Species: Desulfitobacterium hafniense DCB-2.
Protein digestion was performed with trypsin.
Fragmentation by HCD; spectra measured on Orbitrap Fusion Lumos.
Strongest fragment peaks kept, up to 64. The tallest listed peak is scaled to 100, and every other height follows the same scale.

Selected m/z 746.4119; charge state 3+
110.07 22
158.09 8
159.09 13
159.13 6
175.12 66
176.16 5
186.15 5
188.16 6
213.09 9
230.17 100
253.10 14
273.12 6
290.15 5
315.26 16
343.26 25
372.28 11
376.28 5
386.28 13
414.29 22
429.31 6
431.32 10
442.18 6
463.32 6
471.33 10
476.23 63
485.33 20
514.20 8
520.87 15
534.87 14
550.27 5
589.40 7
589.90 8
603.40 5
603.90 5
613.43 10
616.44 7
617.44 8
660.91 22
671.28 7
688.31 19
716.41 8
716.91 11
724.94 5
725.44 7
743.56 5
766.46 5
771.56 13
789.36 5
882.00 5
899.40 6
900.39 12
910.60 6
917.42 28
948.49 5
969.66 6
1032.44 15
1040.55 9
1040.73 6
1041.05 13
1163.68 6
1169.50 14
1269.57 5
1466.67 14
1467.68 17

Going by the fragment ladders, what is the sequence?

From precursor m/z 746.4119 and charge 3+, the neutral mass comes to 2236.214 Da.

y series | from C-terminus | start H2O + H+ (19.018):
y1 175.12: +156.10 = R
y2 290.15: +115.03 = D
y3 476.23: +186.08 = W
y5 688.31: +212.08 = a gap that could be D + P
y6 789.36: +101.05 = T
y7 917.42: +128.06 = Q
y8 1032.44: +115.02 = D
y9 1169.50: +137.06 = H
y? 1466.67: +297.17 = a gap of unknown composition
The whole peptide (MH+) lies 770.55 above the last y ion, matching a gap of unknown composition

b fragments, read from the N-terminus, starting with one proton (1.007):
b1 343.26: +342.25 = L/I with the terminal +229.16
b2 414.29: +71.03 = A
b3 771.56: +357.27 = K(+229.16)
b5 969.66: +198.10 = a gap that could be P + T

The complement of y 1169.50 lies 99.07 from b 969.66: V

Result: [TMT6plex]-LAK[TMT6plex][198.10 Da]VHDQT[212.08 Da]WDR, incomplete where a mass is shown. I and L are not distinguished.

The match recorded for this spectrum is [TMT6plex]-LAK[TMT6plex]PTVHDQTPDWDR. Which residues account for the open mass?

198.10 Da is PT, whose residues add up to 198.100.
212.08 Da is PD, whose residues add up to 212.080.
Peptide mass: 2236.201 Da (calculated).

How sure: confident, 99%
Matched peaks:
175.12: y1
290.15: y2
476.23: y3
688.31: y5
789.36: y6
917.42: y7
1032.44: y8
1169.50: y9
1466.67: y12
343.26: b1
414.29: b2
771.56: b3
386.28: b3(2+)
969.66: b5
485.33: b5(2+)
534.87: b6(2+)
603.40: b7(2+)
660.91: b8(2+)
724.94: b9(2+)
158.09: y1-NH3
273.12: y2-NH3
671.28: y5-NH3
899.40: y7-H2O
900.39: y7-NH3
766.46: b10-H2O(2+)
315.26: a1
743.56: a3
213.09: internal PD
253.10: internal HD
429.31: internal AK[TMT6plex]
514.20: internal PDWD
550.27: internal PTVHD
110.07: H immonium
159.09: W immonium
230.17: tag ion
603.90: b7(2+) 13C
725.44: b9(2+) 13C
1467.68: y12 13C